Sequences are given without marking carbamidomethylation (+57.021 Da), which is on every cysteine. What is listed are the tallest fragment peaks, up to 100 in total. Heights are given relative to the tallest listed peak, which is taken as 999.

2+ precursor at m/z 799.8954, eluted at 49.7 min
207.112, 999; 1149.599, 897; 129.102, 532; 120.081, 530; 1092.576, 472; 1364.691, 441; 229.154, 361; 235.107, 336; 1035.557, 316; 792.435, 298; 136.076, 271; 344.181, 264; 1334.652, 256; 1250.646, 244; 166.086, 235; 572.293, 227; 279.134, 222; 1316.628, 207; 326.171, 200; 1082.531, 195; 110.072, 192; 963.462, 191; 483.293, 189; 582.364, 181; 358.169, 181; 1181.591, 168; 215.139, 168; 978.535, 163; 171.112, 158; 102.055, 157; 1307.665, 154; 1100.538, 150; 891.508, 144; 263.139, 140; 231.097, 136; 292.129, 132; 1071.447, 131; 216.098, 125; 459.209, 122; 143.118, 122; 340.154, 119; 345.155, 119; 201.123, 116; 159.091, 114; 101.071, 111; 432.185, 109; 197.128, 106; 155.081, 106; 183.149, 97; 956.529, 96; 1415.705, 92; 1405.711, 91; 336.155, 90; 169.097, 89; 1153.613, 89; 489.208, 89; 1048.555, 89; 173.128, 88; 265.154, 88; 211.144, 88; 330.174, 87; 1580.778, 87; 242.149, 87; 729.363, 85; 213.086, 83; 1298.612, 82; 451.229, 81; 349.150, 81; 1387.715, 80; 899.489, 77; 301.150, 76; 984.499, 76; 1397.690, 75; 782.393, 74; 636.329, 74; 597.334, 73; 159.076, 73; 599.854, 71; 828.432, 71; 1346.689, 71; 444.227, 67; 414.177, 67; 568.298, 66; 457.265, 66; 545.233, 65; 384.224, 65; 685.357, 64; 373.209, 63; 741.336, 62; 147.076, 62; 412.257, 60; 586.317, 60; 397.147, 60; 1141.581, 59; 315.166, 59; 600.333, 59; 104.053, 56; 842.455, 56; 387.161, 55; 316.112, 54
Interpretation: SFGGTGGGSVRIGSGGVF
P(correct): 99%
Other possibilities: -
Elemental formula: C69H107N21O23
Precursor error: -5.4 ppm
Matched intensity: 47%
Taxon: Mus musculus
Measured neutral mass: 1597.776 Da
Residues the ladder does not order: S1-F2, I12-G16
Assignments: 120.081 = immonium F; 143.118 = internal-IG-CO; 159.076 = internal-GT; 166.086 = y1; 171.112 = internal-IG; 207.112 = a2; 216.098 = internal-GGT; 235.107 = b2; 265.154 = y2; 292.129 = b3; 301.150 = internal-GGSV; 315.166 = internal-IGSG; 349.150 = b4; 432.185 = b5-H2O; 489.208 = b6-H2O; 636.329 = y7; 792.435 = y8; 891.508 = y9; 963.462 = b11; 978.535 = y10; 1035.557 = y11; 1092.576 = y12; 1149.599 = y13; 1250.646 = y14; 1307.665 = y15; 1316.628 = b16-H2O; 1334.652 = b16; 1346.689 = y16-H2O; 1364.691 = y16; 1415.705 = b17-H2O

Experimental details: The sample was taken from Mus musculus. The peptides under study were measured in the absence of a protease digestion step. The instrument was Q Exactive.